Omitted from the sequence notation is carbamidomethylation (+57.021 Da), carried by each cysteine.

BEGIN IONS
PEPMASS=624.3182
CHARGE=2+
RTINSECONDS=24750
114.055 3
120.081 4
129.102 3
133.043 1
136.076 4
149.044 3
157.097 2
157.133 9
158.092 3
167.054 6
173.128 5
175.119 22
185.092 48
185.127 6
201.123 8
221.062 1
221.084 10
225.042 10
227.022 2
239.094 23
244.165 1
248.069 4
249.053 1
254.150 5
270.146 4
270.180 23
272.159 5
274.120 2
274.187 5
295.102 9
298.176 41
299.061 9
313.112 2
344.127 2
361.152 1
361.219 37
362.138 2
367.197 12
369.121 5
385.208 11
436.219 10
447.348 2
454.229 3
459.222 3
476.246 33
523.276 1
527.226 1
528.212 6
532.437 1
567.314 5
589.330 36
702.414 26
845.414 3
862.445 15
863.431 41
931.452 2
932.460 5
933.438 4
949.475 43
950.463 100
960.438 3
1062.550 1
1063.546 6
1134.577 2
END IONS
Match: [+43.0058]-AALSCLLDSVR [90%]
Elemental formula: C51H90N16O18S | Precursor mass error: -9.7 ppm | Protein match: Outer dense fiber protein 1 (ODF1, Q14990) | Position in protein: 2-12 | Neutral mass: 1246.622 Da
Fragment matches:
175.119  y1
274.187  y2
361.219  y3
476.246  y4
589.330  y5
702.414  y6
862.445  y7
949.475  y8
1062.550  y9
459.222  y4-NH3
845.414  y7-NH3
158.092  a2
254.150  int ALS-H2O
272.159  int ALS
361.152  int LSC
133.043  C(cam) immonium

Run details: Derived from Homo sapiens. Proteins were cut into peptides with trypsin. Fragmentation type: HCD.